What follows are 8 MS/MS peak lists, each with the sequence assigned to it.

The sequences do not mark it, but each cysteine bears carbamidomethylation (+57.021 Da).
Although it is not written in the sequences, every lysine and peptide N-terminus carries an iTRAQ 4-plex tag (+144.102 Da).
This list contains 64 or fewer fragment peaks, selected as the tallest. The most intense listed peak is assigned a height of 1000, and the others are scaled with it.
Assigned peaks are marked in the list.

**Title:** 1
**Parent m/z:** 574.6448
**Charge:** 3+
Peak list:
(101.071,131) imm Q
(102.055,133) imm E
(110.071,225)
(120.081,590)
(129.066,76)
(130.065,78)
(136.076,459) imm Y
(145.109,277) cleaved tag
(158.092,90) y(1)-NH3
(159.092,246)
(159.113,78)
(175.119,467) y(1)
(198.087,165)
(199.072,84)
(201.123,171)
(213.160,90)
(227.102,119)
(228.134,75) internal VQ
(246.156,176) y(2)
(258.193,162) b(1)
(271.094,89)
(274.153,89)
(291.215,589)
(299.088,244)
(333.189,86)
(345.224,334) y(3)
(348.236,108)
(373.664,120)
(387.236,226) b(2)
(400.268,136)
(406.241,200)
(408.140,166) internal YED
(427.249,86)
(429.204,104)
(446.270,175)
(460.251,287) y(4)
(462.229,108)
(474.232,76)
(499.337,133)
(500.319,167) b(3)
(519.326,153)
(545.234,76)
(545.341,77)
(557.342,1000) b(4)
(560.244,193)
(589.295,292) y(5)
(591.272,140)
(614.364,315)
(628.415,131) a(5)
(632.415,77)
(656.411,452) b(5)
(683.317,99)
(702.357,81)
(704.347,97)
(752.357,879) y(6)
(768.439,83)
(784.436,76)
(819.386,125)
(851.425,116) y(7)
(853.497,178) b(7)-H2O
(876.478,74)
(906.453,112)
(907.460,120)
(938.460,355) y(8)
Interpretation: LEIGVQSVYEDVAR
Match confidence: 0.99
Molecular formula: C73[13C]3H124N19[15N]O25
Intensity explained: 52%
Organism: Mus musculus
Residues the ladder does not order: none

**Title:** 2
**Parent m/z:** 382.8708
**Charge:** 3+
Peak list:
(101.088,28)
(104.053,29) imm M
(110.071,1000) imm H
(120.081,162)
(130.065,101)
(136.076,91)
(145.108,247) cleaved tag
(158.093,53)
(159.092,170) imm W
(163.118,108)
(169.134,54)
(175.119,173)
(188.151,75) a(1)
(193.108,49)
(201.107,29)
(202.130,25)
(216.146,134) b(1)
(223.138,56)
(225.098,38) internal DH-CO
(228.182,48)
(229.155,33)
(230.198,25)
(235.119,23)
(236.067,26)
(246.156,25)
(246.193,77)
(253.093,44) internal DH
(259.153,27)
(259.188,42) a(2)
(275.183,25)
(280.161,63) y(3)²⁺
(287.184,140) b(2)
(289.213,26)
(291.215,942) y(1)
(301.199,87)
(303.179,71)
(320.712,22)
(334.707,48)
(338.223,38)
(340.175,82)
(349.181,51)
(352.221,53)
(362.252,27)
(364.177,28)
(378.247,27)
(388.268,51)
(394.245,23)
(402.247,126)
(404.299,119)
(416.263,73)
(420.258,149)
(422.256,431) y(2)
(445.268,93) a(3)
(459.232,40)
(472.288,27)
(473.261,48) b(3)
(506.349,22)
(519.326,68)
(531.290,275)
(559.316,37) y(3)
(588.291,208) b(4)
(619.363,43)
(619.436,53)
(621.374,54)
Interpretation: AAWDHMK
Match confidence: 0.99
Molecular formula: C46[13C]6H79N13[15N]2O12S
Intensity explained: 56%
Organism: Mus musculus
Residues the ladder does not order: none

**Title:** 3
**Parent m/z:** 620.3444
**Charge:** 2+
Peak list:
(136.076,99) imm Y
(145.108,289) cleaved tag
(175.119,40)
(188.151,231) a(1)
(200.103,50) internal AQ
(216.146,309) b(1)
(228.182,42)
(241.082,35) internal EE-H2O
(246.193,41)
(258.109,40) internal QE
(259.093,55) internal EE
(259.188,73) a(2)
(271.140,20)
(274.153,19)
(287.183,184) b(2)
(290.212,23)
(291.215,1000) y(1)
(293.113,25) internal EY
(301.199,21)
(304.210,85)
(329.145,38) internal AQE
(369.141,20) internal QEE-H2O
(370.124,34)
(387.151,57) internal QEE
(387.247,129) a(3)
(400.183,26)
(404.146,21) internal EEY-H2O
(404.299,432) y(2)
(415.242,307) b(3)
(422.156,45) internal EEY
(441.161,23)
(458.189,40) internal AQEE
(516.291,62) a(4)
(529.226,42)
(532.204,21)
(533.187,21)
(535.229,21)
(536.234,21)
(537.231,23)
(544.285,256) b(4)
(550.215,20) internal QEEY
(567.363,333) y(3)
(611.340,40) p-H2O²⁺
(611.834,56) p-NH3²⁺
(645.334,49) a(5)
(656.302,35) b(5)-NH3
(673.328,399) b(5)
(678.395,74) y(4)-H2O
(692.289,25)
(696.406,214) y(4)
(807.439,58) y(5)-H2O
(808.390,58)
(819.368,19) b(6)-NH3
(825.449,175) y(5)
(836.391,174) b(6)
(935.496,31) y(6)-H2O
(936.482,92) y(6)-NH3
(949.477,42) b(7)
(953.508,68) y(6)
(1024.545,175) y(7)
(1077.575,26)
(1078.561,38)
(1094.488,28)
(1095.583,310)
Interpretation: AAQEEYIK
Match confidence: 0.99
Molecular formula: C50[13C]6H90N12[15N]2O17
Intensity explained: 85%
Residues the ladder does not order: none

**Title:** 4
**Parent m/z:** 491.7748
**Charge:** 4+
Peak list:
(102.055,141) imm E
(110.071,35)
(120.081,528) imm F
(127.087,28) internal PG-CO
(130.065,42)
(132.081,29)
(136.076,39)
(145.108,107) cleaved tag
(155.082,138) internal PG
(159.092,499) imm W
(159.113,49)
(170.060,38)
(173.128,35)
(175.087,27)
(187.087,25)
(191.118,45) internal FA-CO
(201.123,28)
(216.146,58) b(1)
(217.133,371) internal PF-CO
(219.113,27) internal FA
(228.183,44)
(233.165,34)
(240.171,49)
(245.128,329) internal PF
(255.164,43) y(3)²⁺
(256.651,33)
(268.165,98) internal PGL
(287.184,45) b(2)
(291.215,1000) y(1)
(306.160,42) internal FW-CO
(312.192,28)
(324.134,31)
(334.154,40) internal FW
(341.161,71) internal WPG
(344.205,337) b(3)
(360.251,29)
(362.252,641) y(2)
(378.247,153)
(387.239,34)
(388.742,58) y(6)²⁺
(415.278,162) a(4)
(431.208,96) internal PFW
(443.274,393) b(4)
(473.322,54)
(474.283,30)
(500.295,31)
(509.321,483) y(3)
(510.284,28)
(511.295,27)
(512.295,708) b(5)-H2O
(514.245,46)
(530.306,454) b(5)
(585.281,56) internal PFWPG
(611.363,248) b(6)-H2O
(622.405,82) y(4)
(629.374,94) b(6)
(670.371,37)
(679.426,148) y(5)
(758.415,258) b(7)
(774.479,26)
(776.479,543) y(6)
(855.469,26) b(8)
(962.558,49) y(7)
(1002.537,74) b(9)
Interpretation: AAGVSVEPFWPGLFAK
Match confidence: 0.99
Molecular formula: C90[13C]6H142N20[15N]2O22
Intensity explained: 89%
Organism: Mus musculus
Residues the ladder does not order: none

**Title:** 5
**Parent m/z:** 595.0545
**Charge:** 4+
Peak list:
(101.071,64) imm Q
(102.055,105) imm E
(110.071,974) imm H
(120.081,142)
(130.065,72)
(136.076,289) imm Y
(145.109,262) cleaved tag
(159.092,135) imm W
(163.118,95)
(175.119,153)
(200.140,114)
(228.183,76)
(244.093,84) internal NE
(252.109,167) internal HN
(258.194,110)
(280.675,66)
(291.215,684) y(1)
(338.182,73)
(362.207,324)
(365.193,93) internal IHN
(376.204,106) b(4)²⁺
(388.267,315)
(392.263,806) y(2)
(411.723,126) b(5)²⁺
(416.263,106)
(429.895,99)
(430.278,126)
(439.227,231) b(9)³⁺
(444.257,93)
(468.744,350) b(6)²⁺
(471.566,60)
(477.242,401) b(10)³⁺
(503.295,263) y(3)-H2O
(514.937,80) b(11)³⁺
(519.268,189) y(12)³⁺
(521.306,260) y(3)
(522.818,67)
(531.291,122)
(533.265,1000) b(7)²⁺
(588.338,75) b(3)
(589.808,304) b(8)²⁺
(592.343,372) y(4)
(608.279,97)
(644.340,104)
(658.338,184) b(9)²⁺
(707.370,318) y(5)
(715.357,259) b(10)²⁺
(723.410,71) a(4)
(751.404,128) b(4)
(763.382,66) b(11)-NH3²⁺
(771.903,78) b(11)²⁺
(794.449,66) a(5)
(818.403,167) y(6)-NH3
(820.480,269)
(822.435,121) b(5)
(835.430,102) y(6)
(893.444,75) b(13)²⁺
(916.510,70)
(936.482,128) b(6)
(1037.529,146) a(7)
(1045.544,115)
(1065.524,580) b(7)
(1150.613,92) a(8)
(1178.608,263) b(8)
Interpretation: RTWYANEIHNLQDAETK
Match confidence: 0.90
Molecular formula: C99[13C]6H161N29[15N]2O32
Intensity explained: 78%
Residues the ladder does not order: R1-W3

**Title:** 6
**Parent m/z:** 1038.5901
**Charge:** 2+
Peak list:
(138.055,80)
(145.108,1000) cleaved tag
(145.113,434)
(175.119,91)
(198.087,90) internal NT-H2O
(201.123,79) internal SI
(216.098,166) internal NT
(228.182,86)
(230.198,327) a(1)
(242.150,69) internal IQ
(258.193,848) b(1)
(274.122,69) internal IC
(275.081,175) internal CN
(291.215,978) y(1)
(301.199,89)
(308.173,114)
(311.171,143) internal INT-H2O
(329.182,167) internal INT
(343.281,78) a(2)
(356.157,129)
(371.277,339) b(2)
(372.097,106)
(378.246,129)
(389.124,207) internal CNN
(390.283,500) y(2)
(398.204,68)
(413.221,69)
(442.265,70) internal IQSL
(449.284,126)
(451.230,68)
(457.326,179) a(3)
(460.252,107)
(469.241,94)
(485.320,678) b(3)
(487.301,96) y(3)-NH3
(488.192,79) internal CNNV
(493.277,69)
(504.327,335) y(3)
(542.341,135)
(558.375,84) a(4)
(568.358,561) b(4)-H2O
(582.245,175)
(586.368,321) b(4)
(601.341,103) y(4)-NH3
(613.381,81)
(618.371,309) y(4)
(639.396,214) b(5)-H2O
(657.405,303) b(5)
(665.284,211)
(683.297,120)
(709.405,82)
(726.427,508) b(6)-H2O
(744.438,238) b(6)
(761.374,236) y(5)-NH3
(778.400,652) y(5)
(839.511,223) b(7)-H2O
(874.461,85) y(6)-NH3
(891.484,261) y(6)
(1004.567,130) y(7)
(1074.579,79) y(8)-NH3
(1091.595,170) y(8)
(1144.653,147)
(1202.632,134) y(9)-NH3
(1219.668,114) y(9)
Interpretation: IINTASIQSLICNNVK
Match confidence: 0.99
Molecular formula: C84[13C]6H158N24[15N]2O27S
Intensity explained: 80%
Organism: Mus musculus
Residues the ladder does not order: none

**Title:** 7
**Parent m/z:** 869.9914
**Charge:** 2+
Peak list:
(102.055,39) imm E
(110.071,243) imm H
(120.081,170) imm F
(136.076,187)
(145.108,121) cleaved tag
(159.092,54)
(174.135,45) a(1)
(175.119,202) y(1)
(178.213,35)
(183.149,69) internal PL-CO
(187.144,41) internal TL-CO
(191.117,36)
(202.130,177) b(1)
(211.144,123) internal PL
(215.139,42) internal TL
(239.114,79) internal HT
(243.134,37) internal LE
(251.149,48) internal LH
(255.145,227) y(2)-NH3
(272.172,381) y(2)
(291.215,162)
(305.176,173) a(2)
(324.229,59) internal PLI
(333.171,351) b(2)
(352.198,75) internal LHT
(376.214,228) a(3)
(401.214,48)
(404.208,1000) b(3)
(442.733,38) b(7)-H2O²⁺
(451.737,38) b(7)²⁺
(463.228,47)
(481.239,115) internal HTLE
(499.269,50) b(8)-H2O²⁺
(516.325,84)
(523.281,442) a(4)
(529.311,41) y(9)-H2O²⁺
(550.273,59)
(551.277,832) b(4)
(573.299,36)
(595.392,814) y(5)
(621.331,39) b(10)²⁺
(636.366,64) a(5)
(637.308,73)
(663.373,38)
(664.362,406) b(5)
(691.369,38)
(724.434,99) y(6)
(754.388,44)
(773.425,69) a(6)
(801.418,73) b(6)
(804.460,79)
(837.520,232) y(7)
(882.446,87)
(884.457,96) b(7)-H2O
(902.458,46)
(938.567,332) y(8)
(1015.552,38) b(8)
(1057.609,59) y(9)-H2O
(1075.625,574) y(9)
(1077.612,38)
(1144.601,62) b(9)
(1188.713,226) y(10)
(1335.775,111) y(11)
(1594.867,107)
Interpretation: GMAFLHTLEPLIPR
Match confidence: 0.99
Molecular formula: C78[13C]3H131N20[15N]O19S
Intensity explained: 87%
Organism: Mus musculus
Residues the ladder does not order: none

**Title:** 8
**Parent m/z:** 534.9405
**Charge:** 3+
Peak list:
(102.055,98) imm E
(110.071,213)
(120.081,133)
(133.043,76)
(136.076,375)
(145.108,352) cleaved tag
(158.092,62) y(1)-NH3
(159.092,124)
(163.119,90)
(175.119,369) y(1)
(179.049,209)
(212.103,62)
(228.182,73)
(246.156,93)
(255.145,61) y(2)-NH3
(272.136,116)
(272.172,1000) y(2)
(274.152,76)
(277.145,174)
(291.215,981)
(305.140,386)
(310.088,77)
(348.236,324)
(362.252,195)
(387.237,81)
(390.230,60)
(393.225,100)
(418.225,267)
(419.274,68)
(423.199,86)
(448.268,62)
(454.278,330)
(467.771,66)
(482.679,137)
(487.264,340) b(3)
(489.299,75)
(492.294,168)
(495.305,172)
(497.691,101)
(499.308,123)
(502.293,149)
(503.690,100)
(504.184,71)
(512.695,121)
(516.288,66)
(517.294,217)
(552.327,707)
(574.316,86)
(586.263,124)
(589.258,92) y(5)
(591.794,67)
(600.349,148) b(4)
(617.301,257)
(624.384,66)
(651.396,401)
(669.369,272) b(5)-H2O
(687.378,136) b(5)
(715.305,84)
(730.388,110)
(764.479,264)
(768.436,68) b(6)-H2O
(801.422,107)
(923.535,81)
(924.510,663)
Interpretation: VNEISVEVDSDPR
Match confidence: 0.99
Molecular formula: C64[13C]3H111N18[15N]O26
Intensity explained: 24%
Organism: Mus musculus
Residues the ladder does not order: V1-E3, V6-V8, D9-D11

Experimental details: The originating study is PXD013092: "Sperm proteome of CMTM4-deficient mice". This sample is of Mus musculus origin. The sample: material: sperm; itraq mix: Cmtm4 knockout and wild type. Enzyme: trypsin. The instrument used was Q Exactive.